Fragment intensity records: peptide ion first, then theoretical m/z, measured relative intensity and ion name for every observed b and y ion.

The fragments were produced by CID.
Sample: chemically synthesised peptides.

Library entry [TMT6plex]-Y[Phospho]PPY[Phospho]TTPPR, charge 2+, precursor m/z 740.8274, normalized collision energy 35
369.224 190 y3 / 470.272 50 y4 / 473.200 810 b1 / 504.731 30 y8^2+ / 571.320 70 y5 / 910.335 80 b4 / 911.402 30 y7 / 1008.455 1000 y8 /
1011.383 30 b5 / 1112.430 50 b6

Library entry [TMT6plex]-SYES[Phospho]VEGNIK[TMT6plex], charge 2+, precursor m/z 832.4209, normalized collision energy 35
317.202 120 b1 / 376.276 650 y1 / 444.771 10 y6^2+ / 480.266 170 b2 / 489.360 200 y2 / 592.792 10 y8^2+ / 603.403 150 y3 / 609.308 570 b3 /
660.424 1000 y4 / 674.323 40 y9^2+ / 776.307 150 b4 / 789.467 840 y5 / 875.375 20 b5 / 888.535 710 y6 / 1004.418 390 b6 / 1055.534 220 y7 /
1061.439 60 b7 / 1175.482 140 b8 / 1184.576 10 y8 / 1288.566 260 b9 / 1347.640 60 y9

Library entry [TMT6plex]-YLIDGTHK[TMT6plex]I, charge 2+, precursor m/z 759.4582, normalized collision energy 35
392.748 10 y5^2+ / 393.234 190 b1 / 489.360 270 y2 / 506.318 240 b2 / 506.803 40 y7^2+ / 515.282 10 b7^2+ / 563.345 20 y8^2+ / 619.402 200 b3 /
626.419 140 y3 / 693.911 490 b8^2+ / 727.466 100 y4 / 734.429 1000 b4 / 784.488 880 y5 / 791.450 40 b5 / 892.498 100 b6 / 899.515 280 y6 /
1012.599 180 y7 / 1029.557 70 b7 / 1125.683 150 y8

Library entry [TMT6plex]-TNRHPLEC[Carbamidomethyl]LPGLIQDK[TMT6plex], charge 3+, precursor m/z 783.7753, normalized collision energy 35
301.185 41 b3^2+ / 331.218 20 b1 / 366.726 10 y4^2+ / 369.714 31 b4^2+ / 376.276 582 y1 / 418.240 41 b5^2+ / 445.261 20 b2 / 451.779 10 y6^2+ /
474.782 82 b6^2+ / 491.303 184 y2 / 500.305 286 y7^2+ / 539.304 316 b7^2+ / 556.847 31 y8^2+ / 601.362 143 b3 / 619.361 1000 y3 / 636.863 51 y9^2+ /
675.861 908 b9^2+ / 701.384 51 y10^2+ / 724.388 173 b10^2+ / 732.445 418 y4 / 738.421 235 b4 / 752.898 551 b11^2+ / 757.926 61 y11^2+ / 806.453 20 y12^2+ /
809.440 521 b12^2+ / 835.474 20 b5 / 845.529 82 y5 / 865.982 490 b13^2+ / 874.982 61 y13^2+ / 902.551 153 y6 / 930.012 82 b14^2+ / 948.558 41 b6 /
953.033 20 y14^2+ / 987.525 714 b15^2+ / 999.604 877 y7 / 1010.054 51 y15^2+ / 1077.600 61 b7 / 1112.688 51 y8 / 1237.631 20 b8 / 1272.718 92 y9 /
1350.715 173 b9 / 1401.761 31 y10 / 1611.898 20 y12

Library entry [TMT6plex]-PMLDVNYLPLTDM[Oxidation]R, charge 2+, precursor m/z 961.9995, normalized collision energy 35
322.154 170 y2 / 437.181 10 y3 / 458.263 170 b2 / 538.229 20 y4 / 569.782 20 y9^2+ / 571.348 150 b3 / 619.316 140 y10^2+ / 651.313 30 y5 /
676.829 20 y11^2+ / 686.374 1000 b4 / 733.371 80 y12^2+ / 748.366 250 y6 / 785.443 230 b5 / 798.892 70 y13^2+ / 861.450 130 y7 / 899.486 260 b6 /
1024.513 50 y8 / 1062.549 350 b7 / 1138.556 120 y9 / 1175.633 880 b8 / 1237.625 360 y10 / 1272.686 20 b9 / 1352.651 120 y11 / 1385.770 60 b10 /
1465.736 60 y12 / 1486.818 40 b11 / 1596.776 10 y13 / 1601.845 600 b12 / 1748.880 50 b13

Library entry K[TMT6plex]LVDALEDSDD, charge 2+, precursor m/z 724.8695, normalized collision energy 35
249.072 40 y2 / 336.104 40 y3 / 378.744 20 b5^2+ / 435.287 80 b6^2+ / 451.131 140 y4 / 471.349 100 b2 / 499.808 210 b7^2+ / 557.321 220 b8^2+ /
570.418 190 b3 / 580.173 190 y5 / 600.837 440 b9^2+ / 658.351 1000 b10^2+ / 685.445 170 b4 / 693.257 950 y6 / 756.482 180 b5 / 764.294 70 y7 /
869.566 450 b6 / 879.321 100 y8 / 978.390 50 y9 / 998.608 410 b7 / 1091.474 10 y10 / 1113.635 110 b8 / 1200.667 10 b9

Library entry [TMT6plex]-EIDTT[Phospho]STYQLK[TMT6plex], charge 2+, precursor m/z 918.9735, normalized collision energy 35
359.213 190 b1 / 376.276 440 y1 / 441.268 10 y5^2+ / 472.297 250 b2 / 489.360 280 y2 / 587.324 1000 b3 / 617.418 230 y3 / 625.815 50 y8^2+ /
683.329 40 y9^2+ / 688.371 200 b4 / 739.871 50 y10^2+ / 780.482 210 y4 / 881.529 260 y5 / 956.418 30 b6 / 968.561 950 y6 / 1057.465 10 b7 /
1149.575 60 y7 / 1220.529 20 b8 / 1250.623 310 y8 / 1348.587 110 b9 / 1365.650 80 y9 / 1461.671 110 b10 / 1478.734 90 y10

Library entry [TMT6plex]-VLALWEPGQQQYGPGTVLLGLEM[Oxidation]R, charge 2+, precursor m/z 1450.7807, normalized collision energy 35
442.323 73 b2 / 513.360 200 b3 / 621.302 55 y5 / 626.444 418 b4 / 812.523 309 b5 / 847.471 55 y7 / 941.566 1000 b6 / 946.539 36 y8 /
980.501 73 y18^2+ / 1038.619 36 b7 / 1045.023 18 y19^2+ / 1047.587 36 y9 / 1095.640 55 b8 / 1104.608 18 y10 / 1138.062 146 y20^2+ / 1194.604 200 y21^2+ /
1201.661 91 y11 / 1223.699 109 b9 / 1258.682 164 y12 / 1286.665 18 y23^2+ / 1351.757 73 b10 / 1421.746 109 y13 / 1479.816 55 b11 / 1549.804 36 y14 /
1642.879 109 b12 / 1677.863 55 y15 / 1699.901 91 b13 / 1862.943 36 y17 / 1955.022 18 b16 / 1959.996 563 y18

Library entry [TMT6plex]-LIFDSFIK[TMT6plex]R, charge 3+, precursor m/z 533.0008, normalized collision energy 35
175.119 20 y1 / 343.254 20 b1 / 396.768 20 y4^2+ / 440.284 1000 y5^2+ / 456.338 20 b2 / 497.798 10 y6^2+ / 571.332 10 y7^2+ / 603.407 10 b3 /
627.874 60 y8^2+ / 711.942 70 b8^2+ / 718.434 340 b4 / 805.466 20 b5 / 952.534 10 b6

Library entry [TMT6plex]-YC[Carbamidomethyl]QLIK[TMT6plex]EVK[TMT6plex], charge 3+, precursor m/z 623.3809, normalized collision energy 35
188.642 20 y1^2+ / 376.276 440 y1 / 393.234 170 b1 / 475.344 490 y2 / 481.326 540 y4^2+ / 537.868 380 y5^2+ / 553.264 110 b2 / 594.410 280 y6^2+ /
604.387 300 y3 / 632.878 420 b6^2+ / 658.439 280 y7^2+ / 681.323 190 b3 / 697.399 1000 b7^2+ / 738.455 430 y8^2+ / 746.934 560 b8^2+ / 794.407 230 b4 /
907.491 210 b5 / 961.645 140 y4 / 1074.729 20 y5 / 1187.813 20 y6 / 1393.791 10 b7

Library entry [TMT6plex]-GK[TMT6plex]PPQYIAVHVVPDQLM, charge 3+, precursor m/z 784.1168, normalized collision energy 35
263.142 10 y2 / 391.201 10 y3 / 565.342 30 b6^2+ / 603.281 190 y5 / 621.884 30 b7^2+ / 644.450 30 b2 / 657.403 120 b8^2+ / 692.868 10 y12^2+ /
702.349 90 y6 / 706.937 270 b9^2+ / 741.502 10 b3 / 756.898 100 y13^2+ / 775.466 60 b10^2+ / 825.001 430 b11^2+ / 874.535 1000 b12^2+ / 923.061 20 b13^2+ /
938.476 20 y8 / 980.575 60 b14^2+ / 1044.604 130 b15^2+ / 1101.146 20 b16^2+ / 1412.867 40 b9

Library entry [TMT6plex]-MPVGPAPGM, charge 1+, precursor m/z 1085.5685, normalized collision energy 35
304.133 30 y3 / 361.211 120 b1 / 458.263 40 b2 / 472.222 30 y5 / 529.244 180 y6 / 557.332 280 b3 / 614.353 210 b4 / 628.312 20 y7 /
711.406 40 b5 / 725.365 1000 y8 / 782.443 620 b6 / 879.496 10 b7 / 936.517 110 b8

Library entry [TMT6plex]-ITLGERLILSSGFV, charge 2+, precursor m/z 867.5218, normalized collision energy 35
343.254 182 b1 / 609.324 182 y6 / 619.905 91 b9^2+ / 663.421 91 b10^2+ / 722.408 91 y7 / 735.448 364 b12^2+ / 808.982 1000 b13^2+ / 835.492 455 y8 /
1125.719 91 b8 / 1177.658 91 y11 / 1238.803 91 b9 / 1391.789 182 y13

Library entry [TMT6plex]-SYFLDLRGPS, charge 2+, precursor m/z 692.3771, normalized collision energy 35
317.202 20 b1 / 452.748 10 y8^2+ / 480.266 30 b2 / 529.309 870 y5 / 534.280 20 y9^2+ / 562.819 170 b7^2+ / 591.329 60 b8^2+ / 627.334 60 b3 /
639.856 160 b9^2+ / 644.336 30 y6 / 740.418 50 b4 / 757.420 30 y7 / 855.445 1000 b5 / 904.489 30 y8 / 968.529 30 b6 / 1067.552 30 y9